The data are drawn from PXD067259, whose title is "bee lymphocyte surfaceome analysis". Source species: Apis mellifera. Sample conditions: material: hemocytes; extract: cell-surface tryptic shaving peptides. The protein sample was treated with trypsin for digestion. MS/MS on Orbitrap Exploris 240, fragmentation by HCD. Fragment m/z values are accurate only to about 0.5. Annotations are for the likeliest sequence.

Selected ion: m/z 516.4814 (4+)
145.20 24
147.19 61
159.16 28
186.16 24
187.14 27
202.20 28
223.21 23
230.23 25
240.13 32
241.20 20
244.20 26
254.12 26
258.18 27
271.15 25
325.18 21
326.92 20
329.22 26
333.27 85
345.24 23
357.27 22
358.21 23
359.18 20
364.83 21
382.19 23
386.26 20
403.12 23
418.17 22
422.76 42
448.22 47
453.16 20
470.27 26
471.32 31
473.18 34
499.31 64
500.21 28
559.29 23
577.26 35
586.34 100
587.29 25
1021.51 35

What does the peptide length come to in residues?
Residue count: 18.

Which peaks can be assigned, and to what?
147.19: y1 +K | 333.27: y3 +GE | 448.22: y4 +D | 577.26: y5 +E | 382.19: y7++ +GE | 1021.51: y9 +EE | 357.27: b3 +LKD | 471.32: b4 +N | 258.18: y2-H2O | 559.29: y5-H2O | 329.22: a3 | 586.34: b5 or b10++

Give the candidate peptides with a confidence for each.
LKDNDVNDKEEGEEDGEK [0.99]

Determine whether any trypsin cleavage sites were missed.
2 altogether: after K2 and K9.

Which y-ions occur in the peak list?
y1, y3, y4, y5, y7 and y9.